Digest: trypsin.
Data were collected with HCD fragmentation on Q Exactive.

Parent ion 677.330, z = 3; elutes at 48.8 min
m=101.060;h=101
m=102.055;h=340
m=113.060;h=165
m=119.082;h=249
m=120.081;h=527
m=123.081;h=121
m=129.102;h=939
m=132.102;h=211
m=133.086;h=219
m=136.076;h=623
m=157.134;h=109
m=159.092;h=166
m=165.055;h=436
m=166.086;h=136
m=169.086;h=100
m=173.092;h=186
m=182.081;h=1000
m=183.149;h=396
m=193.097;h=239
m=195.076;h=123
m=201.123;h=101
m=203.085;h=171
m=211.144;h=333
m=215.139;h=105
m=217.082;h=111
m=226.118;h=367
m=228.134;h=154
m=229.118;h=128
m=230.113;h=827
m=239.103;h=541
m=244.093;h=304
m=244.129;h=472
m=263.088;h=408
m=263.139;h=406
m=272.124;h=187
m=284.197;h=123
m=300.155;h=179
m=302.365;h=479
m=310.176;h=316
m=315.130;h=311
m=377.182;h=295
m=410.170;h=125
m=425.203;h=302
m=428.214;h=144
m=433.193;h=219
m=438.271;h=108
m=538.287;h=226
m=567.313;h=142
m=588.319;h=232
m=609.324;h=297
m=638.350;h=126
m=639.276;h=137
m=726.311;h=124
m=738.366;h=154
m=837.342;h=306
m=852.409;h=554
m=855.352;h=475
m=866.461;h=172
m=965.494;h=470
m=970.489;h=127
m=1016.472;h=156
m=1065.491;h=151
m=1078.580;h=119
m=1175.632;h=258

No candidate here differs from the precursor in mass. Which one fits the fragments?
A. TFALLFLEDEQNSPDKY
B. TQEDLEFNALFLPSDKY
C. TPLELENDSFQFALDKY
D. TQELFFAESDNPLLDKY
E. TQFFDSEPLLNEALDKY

The answer is E. Totals of matched b and y ions: 3 for A, 4 for B, 5 for C, 5 for D and 17 for E.

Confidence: 0.99
Fragment assignments: 182.081 [y1], 310.176 [y2], 425.203 [y3], 538.287 [y4], 609.324 [y5], 738.366 [y6], 852.409 [y7], 965.494 [y8], 1078.580 [y9], 1175.632 [y10], 588.319 [y10²⁺], 230.113 [b2], 377.182 [b3], 639.276 [b5], 726.311 [b6], 855.352 [b7], 1065.491 [b9], 837.342 [b7-H2O], 183.149 [internal PL-CO], 201.123 [internal LD-CO], 211.144 [internal PL], 217.082 [internal SE], 228.134 [internal LN], 229.118 [internal LD], 244.093 [internal NE], 244.129 [internal DK], 300.155 [internal ALD], 315.130 [internal NEA], 410.170 [internal FFD], 428.214 [internal LNEA], 438.271 [internal PLLN], 567.313 [internal PLLNE], 638.350 [internal PLLNEA], 102.055 [E immonium], 120.081 [F immonium], 136.076 [Y immonium]